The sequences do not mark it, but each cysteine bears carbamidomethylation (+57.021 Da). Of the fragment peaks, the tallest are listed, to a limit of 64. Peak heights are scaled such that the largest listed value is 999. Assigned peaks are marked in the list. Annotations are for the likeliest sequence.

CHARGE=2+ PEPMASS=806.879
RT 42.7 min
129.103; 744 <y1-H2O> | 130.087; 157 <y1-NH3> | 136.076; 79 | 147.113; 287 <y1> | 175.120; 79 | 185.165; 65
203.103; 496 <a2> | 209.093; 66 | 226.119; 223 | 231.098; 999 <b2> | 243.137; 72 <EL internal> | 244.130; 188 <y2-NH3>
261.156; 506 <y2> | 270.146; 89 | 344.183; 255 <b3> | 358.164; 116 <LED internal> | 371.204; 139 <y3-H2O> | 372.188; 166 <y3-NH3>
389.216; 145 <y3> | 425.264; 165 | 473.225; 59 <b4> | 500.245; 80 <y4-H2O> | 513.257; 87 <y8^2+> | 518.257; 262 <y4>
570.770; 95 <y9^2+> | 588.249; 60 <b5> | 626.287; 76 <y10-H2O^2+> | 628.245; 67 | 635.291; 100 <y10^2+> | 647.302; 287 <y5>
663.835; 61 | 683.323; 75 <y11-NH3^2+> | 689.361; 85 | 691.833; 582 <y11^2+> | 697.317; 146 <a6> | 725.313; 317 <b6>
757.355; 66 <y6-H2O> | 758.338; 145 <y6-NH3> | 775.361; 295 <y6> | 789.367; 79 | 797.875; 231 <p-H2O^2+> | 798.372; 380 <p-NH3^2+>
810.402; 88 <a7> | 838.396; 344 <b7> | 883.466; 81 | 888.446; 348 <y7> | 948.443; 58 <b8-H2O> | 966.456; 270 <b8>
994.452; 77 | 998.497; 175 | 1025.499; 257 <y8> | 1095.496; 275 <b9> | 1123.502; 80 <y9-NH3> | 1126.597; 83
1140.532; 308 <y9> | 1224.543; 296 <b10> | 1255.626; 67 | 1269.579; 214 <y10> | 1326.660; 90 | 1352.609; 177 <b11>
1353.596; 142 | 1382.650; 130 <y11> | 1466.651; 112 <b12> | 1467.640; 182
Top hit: TELEDHLQEEQNK
Confidence: 99%
Could also be: -
Elemental formula: C66H105N19O28
Monoisotopic mass: 1611.7376 Da
Backbone bonds with an ion: 11 of 12
Source protein: Myosin motor domain-containing protein (NEMVEDRAFT_v1g60683, A7RUF8)
Position in protein: 286-298
Species: Nematostella vectensis
Order taken from the database: T1-E2

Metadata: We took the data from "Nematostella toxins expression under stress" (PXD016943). The sample was prepared from Nematostella vectensis. The sample: material: whole polyps (3 females pooled); strain: North Carolina population; treatment: control (20 °C, normal conditions). Peptides were generated by digestion with trypsin. MS/MS on Q Exactive, fragmentation by HCD.